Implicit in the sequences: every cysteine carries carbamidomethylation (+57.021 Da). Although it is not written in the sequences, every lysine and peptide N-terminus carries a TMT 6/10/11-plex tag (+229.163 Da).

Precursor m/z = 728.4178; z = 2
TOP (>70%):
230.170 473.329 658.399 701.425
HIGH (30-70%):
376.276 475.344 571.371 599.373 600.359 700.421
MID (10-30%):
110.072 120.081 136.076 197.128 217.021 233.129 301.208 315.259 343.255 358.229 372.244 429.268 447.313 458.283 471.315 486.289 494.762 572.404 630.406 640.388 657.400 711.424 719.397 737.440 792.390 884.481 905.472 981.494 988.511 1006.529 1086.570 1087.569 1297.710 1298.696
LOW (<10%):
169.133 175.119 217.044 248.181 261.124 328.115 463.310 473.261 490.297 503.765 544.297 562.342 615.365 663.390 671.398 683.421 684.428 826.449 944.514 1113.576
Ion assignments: 120.08 [imm. F], 230.17 [intact tag], 315.26 [a1], 343.26 [b1], 376.28 [y1], 475.34 [y2], 719.40 [b4], 737.44 [y4], 981.49 [b6], 1113.58 [y7]
Candidate: LFNDFDVK
Posterior probability: 0.95
Could also be: -
Mods: only the fixed ones
Calculated monoisotopic mass: 1454.8175 Da
Error: +2.4 ppm
Intensity explained: 22%
Precursor neutral mass: 1454.821 Da
Residues whose order the peaks leave open: F2-D4, F5-D6

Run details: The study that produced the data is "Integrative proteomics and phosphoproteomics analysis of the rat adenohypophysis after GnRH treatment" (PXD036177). Species sampled: Rattus norvegicus. Experimental condition: material: adenohypophysis; multiplexed conditions: negative control and GnRH (gonadorelin) treated. The enzyme used for digestion was trypsin. The instrument was Q Exactive HF, and the fragmentation method was HCD.